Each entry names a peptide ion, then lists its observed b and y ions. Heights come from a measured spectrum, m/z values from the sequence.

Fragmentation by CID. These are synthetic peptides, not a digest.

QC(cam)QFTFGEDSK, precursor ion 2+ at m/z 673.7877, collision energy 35
BEGIN PEAKS
[234.14, 3%] (y2)
[268.12, 1%] (y5(2+))
[289.10, 1%] (b2)
[341.66, 1%] (y6(2+))
[349.17, 3%] (y3)
[392.18, 1%] (y7(2+))
[417.16, 1%] (b3)
[465.71, 1%] (y8(2+))
[478.21, 1%] (y4)
[529.74, 1%] (y9(2+))
[535.24, 16%] (y5)
[564.22, 1%] (b4)
[609.76, 1%] (y10(2+))
[665.27, 100%] (b5)
[682.30, 11%] (y6)
[783.35, 16%] (y7)
[812.34, 1%] (b6)
[869.36, 1%] (b7)
[930.42, 8%] (y8)
[998.40, 1%] (b8)
[1058.48, 4%] (y9)
[1113.43, 1%] (b9)
[1200.46, 1%] (b10)
[1218.51, 1%] (y10)
END PEAKS

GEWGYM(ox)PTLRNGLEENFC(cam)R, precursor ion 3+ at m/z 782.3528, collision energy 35
BEGIN PEAKS
[241.61, 1%] (y3(2+))
[335.15, 1%] (y2)
[363.16, 1%] (y5(2+))
[373.15, 4%] (b3)
[427.68, 1%] (y6(2+))
[430.17, 9%] (b4)
[482.22, 3%] (y3)
[512.73, 2%] (y8(2+))
[593.24, 10%] (b5)
[596.26, 8%] (y4)
[604.28, 5%] (b10(2+))
[647.80, 8%] (y10(2+))
[661.30, 3%] (b11(2+))
[704.34, 8%] (y11(2+))
[725.30, 13%] (y5)
[740.27, 27%] (b6)
[746.36, 29%] (b13(2+))
[754.87, 19%] (y12(2+))
[803.39, 100%] (y13(2+))
[810.88, 8%] (b14(2+))
[837.32, 1%] (b7)
[854.35, 17%] (y6)
[875.40, 4%] (b15(2+))
[876.91, 54%] (y14(2+))
[938.37, 3%] (b8)
[967.43, 4%] (y7)
[1005.95, 2%] (b17(2+))
[1024.45, 4%] (y8)
[1051.46, 4%] (b9)
[1138.49, 3%] (y9)
[1144.51, 1%] (y18(2+))
[1207.56, 1%] (b10)
[1321.60, 1%] (b11)
END PEAKS

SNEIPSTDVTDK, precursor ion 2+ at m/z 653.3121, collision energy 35
BEGIN PEAKS
[202.08, 5%] (b2)
[262.14, 1%] (y2)
[331.12, 20%] (b3)
[363.19, 1%] (y3)
[383.18, 1%] (y7(2+))
[431.71, 1%] (y8(2+))
[444.21, 30%] (b4)
[462.26, 1%] (y4)
[488.25, 1%] (y9(2+))
[541.26, 1%] (b5)
[552.77, 1%] (y10(2+))
[577.28, 1%] (y5)
[609.80, 1%] (y11(2+))
[628.29, 1%] (b6)
[678.33, 1%] (y6)
[729.34, 1%] (b7)
[765.36, 1%] (y7)
[844.37, 2%] (b8)
[862.42, 100%] (y8)
[943.44, 1%] (b9)
[975.50, 8%] (y9)
[1044.48, 1%] (b10)
[1104.54, 3%] (y10)
[1159.51, 1%] (b11)
END PEAKS

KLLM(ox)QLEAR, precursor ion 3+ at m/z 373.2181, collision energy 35
BEGIN PEAKS
[175.12, 33%] (y1)
[188.10, 2%] (y3(2+))
[242.19, 13%] (b2)
[244.65, 17%] (y4(2+))
[246.16, 100%] (y2)
[251.66, 34%] (b4(2+))
[308.67, 25%] (y5(2+))
[315.69, 49%] (b5(2+))
[355.27, 61%] (b3)
[375.20, 8%] (y3)
[382.19, 24%] (y6(2+))
[436.75, 45%] (b7(2+))
[438.73, 28%] (y7(2+))
[472.27, 5%] (b8(2+))
[488.28, 48%] (y4)
[495.28, 6%] (y8(2+))
[502.31, 34%] (b4)
[616.34, 20%] (y5)
[630.36, 76%] (b5)
[743.45, 5%] (b6)
[763.38, 1%] (y6)
[872.49, 1%] (b7)
[876.46, 1%] (y7)
END PEAKS

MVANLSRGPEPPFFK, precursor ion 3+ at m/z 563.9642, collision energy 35
BEGIN PEAKS
[221.13, 1%] (y3(2+))
[231.12, 6%] (b2)
[269.65, 1%] (y4(2+))
[294.18, 1%] (y2)
[302.15, 1%] (b3)
[318.18, 1%] (y5(2+))
[386.71, 1%] (b7(2+))
[416.20, 1%] (b4)
[431.23, 2%] (y7(2+))
[441.25, 1%] (y3)
[459.74, 2%] (y8(2+))
[463.75, 1%] (b9(2+))
[528.27, 3%] (b10(2+))
[529.28, 3%] (b5)
[537.79, 2%] (y9(2+))
[538.30, 2%] (y4)
[576.80, 1%] (b11(2+))
[581.31, 14%] (y10(2+))
[616.31, 1%] (b6)
[635.36, 4%] (y5)
[637.85, 6%] (y11(2+))
[694.87, 13%] (y12(2+))
[698.86, 1%] (b13(2+))
[730.39, 100%] (y13(2+))
[764.40, 1%] (y6)
[772.39, 2%] (b14(2+))
[772.41, 2%] (b7)
[779.92, 13%] (y14(2+))
[829.43, 1%] (b8)
[861.45, 1%] (y7)
[918.47, 1%] (y8)
[926.49, 1%] (b9)
[1055.53, 1%] (b10)
[1074.57, 1%] (y9)
[1161.61, 1%] (y10)
END PEAKS